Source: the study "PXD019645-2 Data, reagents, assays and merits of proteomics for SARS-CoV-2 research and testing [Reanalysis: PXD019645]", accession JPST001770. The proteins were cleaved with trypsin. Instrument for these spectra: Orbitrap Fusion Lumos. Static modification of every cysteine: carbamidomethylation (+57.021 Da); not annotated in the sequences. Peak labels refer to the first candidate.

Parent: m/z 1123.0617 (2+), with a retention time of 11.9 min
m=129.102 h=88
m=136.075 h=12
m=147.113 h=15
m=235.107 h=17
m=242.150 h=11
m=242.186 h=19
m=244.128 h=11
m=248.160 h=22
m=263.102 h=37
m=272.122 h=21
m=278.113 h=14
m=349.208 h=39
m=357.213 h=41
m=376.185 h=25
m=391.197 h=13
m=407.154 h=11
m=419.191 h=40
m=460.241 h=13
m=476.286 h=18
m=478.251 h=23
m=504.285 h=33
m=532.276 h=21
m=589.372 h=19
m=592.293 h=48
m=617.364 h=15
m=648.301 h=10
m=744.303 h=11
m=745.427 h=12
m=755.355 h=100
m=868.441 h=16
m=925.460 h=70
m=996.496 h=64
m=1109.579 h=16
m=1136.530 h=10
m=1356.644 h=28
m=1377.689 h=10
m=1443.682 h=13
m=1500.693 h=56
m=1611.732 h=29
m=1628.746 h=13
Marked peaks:
m/z 129.102: y1-H2O
m/z 136.075: immonium Y
m/z 147.113: y1
m/z 235.107: internal DF-CO
m/z 242.150: internal LQ
m/z 242.186: b2
m/z 244.128: internal KD
m/z 248.160: y2
m/z 263.102: internal DF
m/z 278.113: internal YN
m/z 349.208: y3
m/z 357.213: b3
m/z 376.185: internal DFL
m/z 391.197: internal KDF
m/z 407.154: internal YNE
m/z 460.241: y4-H2O
m/z 476.286: a4
m/z 478.251: y4
m/z 504.285: b4
m/z 589.372: a5
m/z 592.293: y5
m/z 617.364: b5
m/z 745.427: b6
m/z 755.355: y6
m/z 868.441: y7
m/z 925.460: y8
m/z 996.496: y9
m/z 1109.579: y10
m/z 1136.530: b10
m/z 1356.644: y12
m/z 1377.689: b13
m/z 1443.682: y13
m/z 1500.693: y14
m/z 1611.732: y15-NH3
m/z 1628.746: y15
Best hit: IKDFLQGSSCIAGIYNETTK
How sure: near certain
Other contenders: nothing close
PTMs: only the fixed ones
Molecular formula: C98H157N25O33S
Error: -0.4 ppm
Matched intensity: 91%
Observed mass: 2244.109 Da